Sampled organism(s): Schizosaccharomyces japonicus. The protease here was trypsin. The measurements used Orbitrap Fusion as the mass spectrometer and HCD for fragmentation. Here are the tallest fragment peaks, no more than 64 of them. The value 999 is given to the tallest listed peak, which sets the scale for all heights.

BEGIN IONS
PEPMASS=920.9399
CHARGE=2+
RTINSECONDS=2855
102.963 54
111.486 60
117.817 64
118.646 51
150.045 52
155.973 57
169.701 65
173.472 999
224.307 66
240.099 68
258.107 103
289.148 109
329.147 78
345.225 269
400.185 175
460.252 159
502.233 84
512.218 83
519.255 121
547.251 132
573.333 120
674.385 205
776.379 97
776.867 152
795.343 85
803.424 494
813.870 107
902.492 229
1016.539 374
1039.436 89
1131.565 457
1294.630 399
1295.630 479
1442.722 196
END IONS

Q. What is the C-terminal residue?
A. R, that is, arginine.

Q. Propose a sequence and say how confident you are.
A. AAEQFYDNVQ(deam)TIDGLR (confidence 99%)

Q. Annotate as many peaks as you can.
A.
- y7, 803.424
- y11 iso1, 1295.630
- y10, 1131.565
- y11, 1294.630
- y9, 1016.539
- y3, 345.225
- y8, 902.492
- y6, 674.385
- b4, 400.185
- y4, 460.252
- y13-NH3²⁺, 776.867
- b5, 547.251
- a5, 519.255
- y5, 573.333
- internal EQ, 258.107
- y13-H2O²⁺, 776.379
- internal AEQ, 329.147
- internal EQ-H2O, 240.099

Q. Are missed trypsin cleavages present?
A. No.

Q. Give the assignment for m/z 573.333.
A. The signal at m/z 573.333 corresponds to y5, namely the last 5 residues (IDGLR), charge 1+.

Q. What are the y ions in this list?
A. y3, y4, y5, y6, y7, y8, y9, y10 and y11.